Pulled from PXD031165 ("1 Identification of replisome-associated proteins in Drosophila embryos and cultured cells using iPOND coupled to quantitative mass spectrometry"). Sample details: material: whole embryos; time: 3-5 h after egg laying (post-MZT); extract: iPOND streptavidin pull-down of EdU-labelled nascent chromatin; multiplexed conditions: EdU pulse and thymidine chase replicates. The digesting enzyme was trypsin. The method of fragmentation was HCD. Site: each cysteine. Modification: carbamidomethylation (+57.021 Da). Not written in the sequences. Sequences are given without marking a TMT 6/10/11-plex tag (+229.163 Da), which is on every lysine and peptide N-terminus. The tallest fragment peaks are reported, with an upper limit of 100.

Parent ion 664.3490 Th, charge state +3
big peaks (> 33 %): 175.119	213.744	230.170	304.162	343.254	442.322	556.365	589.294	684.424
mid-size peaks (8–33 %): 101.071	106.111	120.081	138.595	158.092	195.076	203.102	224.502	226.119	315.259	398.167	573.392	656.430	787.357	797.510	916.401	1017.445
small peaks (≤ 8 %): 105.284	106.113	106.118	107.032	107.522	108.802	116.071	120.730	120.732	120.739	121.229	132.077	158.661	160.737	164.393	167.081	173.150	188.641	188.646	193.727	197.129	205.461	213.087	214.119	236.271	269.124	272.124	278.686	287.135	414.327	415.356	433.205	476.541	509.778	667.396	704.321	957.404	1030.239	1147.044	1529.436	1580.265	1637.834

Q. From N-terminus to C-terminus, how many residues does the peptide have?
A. The peptide has 15 residues.

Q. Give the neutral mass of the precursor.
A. A neutral mass of 1990.025 Da follows from (m/z − 1.00728) × 3.

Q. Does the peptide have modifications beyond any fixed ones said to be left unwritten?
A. Yes. Reportable: oxidation on M9.

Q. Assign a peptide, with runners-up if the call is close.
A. IVNQLLTEM(+15.99)DGVEER (very strong, 99%)

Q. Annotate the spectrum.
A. 343.254 = b1 | 684.424 = b4 | 230.170 = whole tag | 175.119 = y1 | 442.322 = b2 | 556.365 = b3 | 589.294 = y5 | 304.162 = y2 | 315.259 = a1 | 656.430 = a4 | 101.071 = imm(Q) | 797.510 = b5 | 158.092 = y1-NH3 | 787.357 = y7-CH4SO | 916.401 = y8-CH4SO | 1017.445 = y9-CH4SO | 214.119 = VN internal | 414.327 = a2 | 287.135 = y2-NH3 | 667.396 = b4-NH3 | 704.321 = y6 | 433.205 = y3 | 272.124 = DGV internal

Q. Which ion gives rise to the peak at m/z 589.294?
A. For m/z 589.294, the assignment is y5: the last 5 residues (GVEER), charge 1+.

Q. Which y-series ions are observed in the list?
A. y1, y2, y3, y5 and y6.